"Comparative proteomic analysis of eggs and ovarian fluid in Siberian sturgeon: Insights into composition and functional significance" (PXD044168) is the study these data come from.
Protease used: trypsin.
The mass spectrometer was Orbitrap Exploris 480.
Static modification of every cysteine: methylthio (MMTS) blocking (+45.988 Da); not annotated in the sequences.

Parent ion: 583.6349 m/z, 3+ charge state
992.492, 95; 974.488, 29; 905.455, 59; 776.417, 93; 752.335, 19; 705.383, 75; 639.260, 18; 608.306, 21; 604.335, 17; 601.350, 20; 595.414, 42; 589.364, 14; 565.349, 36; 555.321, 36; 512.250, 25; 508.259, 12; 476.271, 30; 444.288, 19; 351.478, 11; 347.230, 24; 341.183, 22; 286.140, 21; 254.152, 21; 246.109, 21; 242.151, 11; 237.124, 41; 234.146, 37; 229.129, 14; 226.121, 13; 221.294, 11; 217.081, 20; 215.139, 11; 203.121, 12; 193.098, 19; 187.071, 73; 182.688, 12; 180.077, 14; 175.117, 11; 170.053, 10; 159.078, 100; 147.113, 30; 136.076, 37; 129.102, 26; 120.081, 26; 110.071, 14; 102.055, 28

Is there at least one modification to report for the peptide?
None to report.

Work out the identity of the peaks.
- y1, 147.113
- y2, 234.146
- y3, 347.230
- y4, 476.271
- y5, 604.335
- y6, 705.383
- y7, 776.417
- y8, 905.455
- y9, 992.492
- b2, 187.071
- b3, 286.140
- y1-H2O, 129.102
- y9-H2O, 974.488
- a2, 159.078
- int SE, 217.081
- int SAS, 246.109
- imm. E, 102.055

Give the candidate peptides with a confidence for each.
DAVSASLLSEATQELSK, confident

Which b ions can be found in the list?
b2 and b3.

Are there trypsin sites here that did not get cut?
Missed sites: 0.